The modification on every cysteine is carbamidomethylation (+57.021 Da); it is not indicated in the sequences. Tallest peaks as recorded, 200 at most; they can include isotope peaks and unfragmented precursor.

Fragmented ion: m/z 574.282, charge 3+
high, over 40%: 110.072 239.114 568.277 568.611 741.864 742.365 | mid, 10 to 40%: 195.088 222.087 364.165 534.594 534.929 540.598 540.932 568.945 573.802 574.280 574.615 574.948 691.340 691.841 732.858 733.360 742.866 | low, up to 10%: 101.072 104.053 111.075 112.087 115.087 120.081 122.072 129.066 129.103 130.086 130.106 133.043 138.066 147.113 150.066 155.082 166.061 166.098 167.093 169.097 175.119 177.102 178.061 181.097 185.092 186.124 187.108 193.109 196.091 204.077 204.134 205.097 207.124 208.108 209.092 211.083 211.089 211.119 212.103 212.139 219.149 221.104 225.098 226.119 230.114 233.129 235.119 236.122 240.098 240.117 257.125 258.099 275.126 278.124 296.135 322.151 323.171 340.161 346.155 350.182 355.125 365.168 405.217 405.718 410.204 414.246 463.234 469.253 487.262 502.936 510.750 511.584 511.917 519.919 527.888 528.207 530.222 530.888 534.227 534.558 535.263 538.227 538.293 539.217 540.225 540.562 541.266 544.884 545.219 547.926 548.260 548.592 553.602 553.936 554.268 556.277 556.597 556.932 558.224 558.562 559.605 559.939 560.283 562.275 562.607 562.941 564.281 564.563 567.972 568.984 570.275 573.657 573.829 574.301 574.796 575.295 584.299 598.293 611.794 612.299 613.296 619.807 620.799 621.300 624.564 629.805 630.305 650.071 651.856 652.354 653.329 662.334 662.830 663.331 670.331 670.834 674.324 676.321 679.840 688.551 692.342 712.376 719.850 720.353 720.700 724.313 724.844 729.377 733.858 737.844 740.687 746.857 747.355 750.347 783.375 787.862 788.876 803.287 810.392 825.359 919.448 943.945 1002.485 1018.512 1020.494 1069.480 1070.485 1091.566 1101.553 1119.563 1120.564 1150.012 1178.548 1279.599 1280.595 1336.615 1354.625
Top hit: THTGVRPFTCTVCGK 99%
PTMs: only the fixed ones | Protein: Zinc finger protein 746 (ZNF746, Q6NUN9) | Location: 559-573 | Precursor neutral mass: 1719.824 Da
Peak labels:
ion	m/z
y1	147.113
y2	204.134
y3	364.165
y4	463.234
y5	564.281
y6	724.313
y7	825.359
y9	1069.480
y10²⁺	613.296
y11²⁺	662.830
y12²⁺	691.340
y13²⁺	741.864
y14²⁺	810.392
y14³⁺	540.598
b2	239.114
b3	340.161
b6	652.354
b11²⁺	629.805
b14²⁺	787.862
y1-H2O	129.103
y1-NH3	130.086
y2-H2O	186.124
y2-NH3	187.108
y3-H2O	346.155
y13-H2O²⁺	732.858
b2-H2O	221.104
b3-H2O	322.151
b10-H2O²⁺	570.275
b11-H2O²⁺	620.799
b12-H2O²⁺	670.331
b13-H2O²⁺	750.347
a2	211.119
prec-H2O³⁺	568.277
prec³⁺	574.280
HTG-H2O internal	278.124
HTG internal	296.135
TGVR internal	414.246
imm. H	110.072
imm. R-NH3	112.087
imm. F	120.081
imm. C(cam)	133.043
imm. H+i	111.075
y1-H2O+i	130.106
b2+i	240.117
y3+i	365.168
y14³⁺+i	540.932
y14³⁺+2i	541.266
prec-H2O³⁺+i	568.611
prec-H2O³⁺+2i	568.945
prec³⁺+i	574.615
prec³⁺+2i	574.948
b11-H2O²⁺+i	621.300
b11²⁺+i	630.305
y11²⁺+i	663.331
b12-H2O²⁺+i	670.834
y12²⁺+i	691.841
y12²⁺+2i	692.342
y13-H2O²⁺+i	733.360
y13-H2O²⁺+2i	733.858
y13²⁺+i	742.365
y13²⁺+2i	742.866
y9+i	1070.485

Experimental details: Sample from Homo sapiens. The sample: strain: U2OS; material: cells; method: Q Exactive HF; fraction: F6. The peptides result from digestion with trypsin. Fragmentation: HCD.